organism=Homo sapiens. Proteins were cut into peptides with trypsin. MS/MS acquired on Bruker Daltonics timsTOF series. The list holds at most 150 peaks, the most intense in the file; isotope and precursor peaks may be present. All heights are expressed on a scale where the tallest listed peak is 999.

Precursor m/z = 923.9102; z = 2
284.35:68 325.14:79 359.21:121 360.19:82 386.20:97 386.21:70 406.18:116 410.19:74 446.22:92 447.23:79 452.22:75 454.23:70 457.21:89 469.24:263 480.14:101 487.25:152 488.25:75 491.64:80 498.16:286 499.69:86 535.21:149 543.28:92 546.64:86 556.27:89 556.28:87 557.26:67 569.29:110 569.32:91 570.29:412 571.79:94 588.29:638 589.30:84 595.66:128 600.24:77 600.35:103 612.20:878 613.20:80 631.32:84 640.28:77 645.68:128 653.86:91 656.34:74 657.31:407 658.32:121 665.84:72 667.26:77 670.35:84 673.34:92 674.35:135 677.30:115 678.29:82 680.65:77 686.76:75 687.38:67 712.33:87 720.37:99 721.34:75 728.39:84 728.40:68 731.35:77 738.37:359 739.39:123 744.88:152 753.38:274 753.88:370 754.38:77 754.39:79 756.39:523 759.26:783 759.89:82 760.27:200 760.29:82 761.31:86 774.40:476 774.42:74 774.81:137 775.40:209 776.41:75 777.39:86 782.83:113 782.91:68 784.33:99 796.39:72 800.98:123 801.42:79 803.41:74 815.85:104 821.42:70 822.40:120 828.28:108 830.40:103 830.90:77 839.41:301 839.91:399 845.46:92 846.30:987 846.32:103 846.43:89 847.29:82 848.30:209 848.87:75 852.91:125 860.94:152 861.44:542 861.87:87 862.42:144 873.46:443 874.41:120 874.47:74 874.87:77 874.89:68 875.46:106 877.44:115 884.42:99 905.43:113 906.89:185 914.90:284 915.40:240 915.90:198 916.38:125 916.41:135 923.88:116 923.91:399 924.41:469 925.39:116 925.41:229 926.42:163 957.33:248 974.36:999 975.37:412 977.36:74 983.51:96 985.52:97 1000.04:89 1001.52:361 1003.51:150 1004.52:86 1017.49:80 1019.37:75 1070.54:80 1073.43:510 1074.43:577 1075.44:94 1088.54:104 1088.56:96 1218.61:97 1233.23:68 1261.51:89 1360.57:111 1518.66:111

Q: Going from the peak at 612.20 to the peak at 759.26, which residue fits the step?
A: The interval measures 147.06 and matches phenylalanine (F), residue mass 147.07.

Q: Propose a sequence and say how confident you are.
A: VTQGTTSVVQSFNRGDC[Trioxidation] [85%]; something else [15%]

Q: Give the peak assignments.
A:
386.20 → b4+
469.24 → b5-H2O+
480.14 → y4-H2O+
487.25 → b5+
498.16 → y4+
570.29 → b6-H2O+
588.29 → b6+
589.30 → b6+ isotope
612.20 → y5+
613.20 → y5+ isotope
657.31 → b7-H2O+
744.88 → b14-NH3++
753.38 → b14++
753.88 → b14++ isotope
754.39 → b14++ 2nd isotope
756.39 → b8-H2O+
759.26 → y6+
760.27 → y6+ isotope
774.40 → b8+
775.40 → b8+ isotope
776.41 → b8+ 2nd isotope
828.28 → y7-H2O+
830.40 → b16-H2O++
830.90 → b16-H2O++ isotope
839.41 → b16++
839.91 → b16++ isotope
846.30 → y7+
873.46 → b9+
874.47 → b9+ isotope
914.90 → precursor-H2O++
915.40 → precursor-H2O++ isotope
915.90 → precursor-H2O++ 2nd isotope
916.41 → precursor-H2O++ 3rd isotope
923.91 → precursor++
924.41 → precursor++ isotope
957.33 → y8-NH3+
974.36 → y8+
975.37 → y8+ isotope
983.51 → b10-H2O+
1001.52 → b10+
1070.54 → b11-H2O+
1073.43 → y9+
1074.43 → y9+ isotope
1075.44 → y9+ 2nd isotope
1088.56 → b11+
1218.61 → b12-NH3+
1360.57 → y12+
1518.66 → y14+